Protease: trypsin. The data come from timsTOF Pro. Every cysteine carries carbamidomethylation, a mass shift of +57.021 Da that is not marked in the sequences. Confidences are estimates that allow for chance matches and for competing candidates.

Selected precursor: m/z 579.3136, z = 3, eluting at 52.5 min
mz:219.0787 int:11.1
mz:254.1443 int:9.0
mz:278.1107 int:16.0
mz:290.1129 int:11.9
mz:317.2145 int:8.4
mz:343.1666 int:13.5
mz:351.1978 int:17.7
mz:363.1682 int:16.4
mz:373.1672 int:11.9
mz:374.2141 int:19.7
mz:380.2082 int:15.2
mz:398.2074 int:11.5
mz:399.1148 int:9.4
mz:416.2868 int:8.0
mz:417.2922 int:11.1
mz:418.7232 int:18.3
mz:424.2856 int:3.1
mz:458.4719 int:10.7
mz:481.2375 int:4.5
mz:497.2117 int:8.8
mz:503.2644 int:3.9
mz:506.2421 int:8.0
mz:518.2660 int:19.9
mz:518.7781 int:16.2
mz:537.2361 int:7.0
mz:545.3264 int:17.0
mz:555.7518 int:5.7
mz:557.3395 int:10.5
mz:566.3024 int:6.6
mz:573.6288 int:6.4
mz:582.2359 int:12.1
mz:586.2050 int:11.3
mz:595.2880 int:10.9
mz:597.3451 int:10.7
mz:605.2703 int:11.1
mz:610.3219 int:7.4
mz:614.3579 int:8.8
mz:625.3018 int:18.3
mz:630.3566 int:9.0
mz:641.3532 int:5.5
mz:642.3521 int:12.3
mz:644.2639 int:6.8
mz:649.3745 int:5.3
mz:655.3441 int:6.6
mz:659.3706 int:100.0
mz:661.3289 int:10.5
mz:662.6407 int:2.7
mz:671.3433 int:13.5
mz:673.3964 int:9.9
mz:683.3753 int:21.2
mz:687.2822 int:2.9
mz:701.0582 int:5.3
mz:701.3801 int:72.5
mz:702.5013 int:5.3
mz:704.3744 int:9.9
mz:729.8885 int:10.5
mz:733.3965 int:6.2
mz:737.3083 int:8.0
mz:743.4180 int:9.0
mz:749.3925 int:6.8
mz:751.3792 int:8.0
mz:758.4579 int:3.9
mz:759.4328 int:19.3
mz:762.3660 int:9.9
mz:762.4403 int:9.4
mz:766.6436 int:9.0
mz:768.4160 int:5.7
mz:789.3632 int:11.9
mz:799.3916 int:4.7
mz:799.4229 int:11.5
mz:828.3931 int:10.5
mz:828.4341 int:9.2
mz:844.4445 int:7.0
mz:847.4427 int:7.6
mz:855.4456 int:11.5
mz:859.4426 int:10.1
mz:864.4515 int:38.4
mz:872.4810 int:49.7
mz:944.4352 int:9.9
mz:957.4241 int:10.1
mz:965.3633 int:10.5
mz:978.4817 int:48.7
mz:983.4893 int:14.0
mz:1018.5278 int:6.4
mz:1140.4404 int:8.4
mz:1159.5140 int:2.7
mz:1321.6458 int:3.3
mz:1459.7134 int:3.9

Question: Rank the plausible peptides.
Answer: KLLDSGSYNVNEVGLK
Est. probability: 99%

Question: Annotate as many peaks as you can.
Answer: 659.3706: y6; 701.3801: b7; 872.4810: y8; 978.4817: b9; 864.4515: b8; 683.3753: b7-H2O; 625.3018: y12-NH3^2+; 351.1978: b7^2+; 545.3264: y5; 278.1107: internal-YN; 642.3521: y6-NH3; 855.4456: y8-NH3; 557.3395: b5; 614.3579: b6; 317.2145: y3; 416.2868: y4; 573.6288: precursor-NH3^3+; 1018.5278: y9-NH3; 641.3532: y6-H2O; 481.2375: b9-NH3^2+; 1459.7134: b14-NH3

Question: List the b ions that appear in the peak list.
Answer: b5, b6, b7, b8 and b9.

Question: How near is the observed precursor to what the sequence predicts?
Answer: The m/z calculates to 579.3123, so the error is +2.2 ppm.

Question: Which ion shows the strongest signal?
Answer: At m/z 659.3706 the ion is y6, which denotes the last 6 residues (NEVGLK), charge 1+.

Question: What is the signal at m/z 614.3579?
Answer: The peak at m/z 614.3579 comes from b6, that is, the first 6 residues (KLLDSG), charge 1+.